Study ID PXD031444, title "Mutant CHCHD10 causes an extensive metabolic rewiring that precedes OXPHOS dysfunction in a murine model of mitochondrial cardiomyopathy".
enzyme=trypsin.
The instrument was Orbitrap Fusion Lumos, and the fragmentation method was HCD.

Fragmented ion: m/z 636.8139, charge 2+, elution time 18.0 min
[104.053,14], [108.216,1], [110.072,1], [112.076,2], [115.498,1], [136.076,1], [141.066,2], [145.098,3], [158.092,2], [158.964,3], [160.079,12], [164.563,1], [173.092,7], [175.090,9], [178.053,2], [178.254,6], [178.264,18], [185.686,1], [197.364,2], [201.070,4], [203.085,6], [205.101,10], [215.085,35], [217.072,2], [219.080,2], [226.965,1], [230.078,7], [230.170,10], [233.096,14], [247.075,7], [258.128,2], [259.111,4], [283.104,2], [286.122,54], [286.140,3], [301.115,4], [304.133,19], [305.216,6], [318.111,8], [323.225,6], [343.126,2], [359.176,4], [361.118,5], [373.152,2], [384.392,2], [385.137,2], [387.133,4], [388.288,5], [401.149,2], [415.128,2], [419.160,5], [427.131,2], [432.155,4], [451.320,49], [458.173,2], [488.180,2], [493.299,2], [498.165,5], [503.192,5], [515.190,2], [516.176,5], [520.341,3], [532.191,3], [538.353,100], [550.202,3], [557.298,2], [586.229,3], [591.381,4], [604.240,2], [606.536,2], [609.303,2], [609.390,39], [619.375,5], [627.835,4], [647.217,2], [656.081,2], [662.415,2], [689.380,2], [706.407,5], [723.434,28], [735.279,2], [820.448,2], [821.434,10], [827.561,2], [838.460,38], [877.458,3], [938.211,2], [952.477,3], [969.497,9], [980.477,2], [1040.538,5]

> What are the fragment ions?
- y1, 451.320
- y2, 538.353
- y3, 609.390
- y4, 723.434
- y5, 838.460
- y6, 969.497
- y7, 1040.538
- b2, 233.096
- b3, 304.133
- b5, 550.202
- b7, 735.279
- y2-H2O, 520.341
- y3-H2O, 591.381
- y4-NH3, 706.407
- y5-H2O, 820.448
- y5-NH3, 821.434
- y6-NH3, 952.477
- b2-H2O, 215.085
- b3-H2O, 286.122
- b5-H2O, 532.191
- b6-NH3, 647.217
- a2, 205.101
- internal TA-CO, 145.098
- internal TA, 173.092
- internal AM-CO, 175.090
- internal AM, 203.085
- internal MD-CO, 219.080
- internal DN, 230.078
- internal MD, 247.075
- internal DNA, 301.115
- internal AMD, 318.111
- internal MDN, 361.118
- internal TAMD, 419.160
- internal AMDN, 432.155
- immonium M, 104.053
- cleaved tag, 305.216

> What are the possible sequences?
#1 MTAMDNASK(tmtpro)	99%

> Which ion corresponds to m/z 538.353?
m/z 538.353 is identified as y2, representing the last 2 residues (SK), charge 1+.

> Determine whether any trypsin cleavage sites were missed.
No missed sites.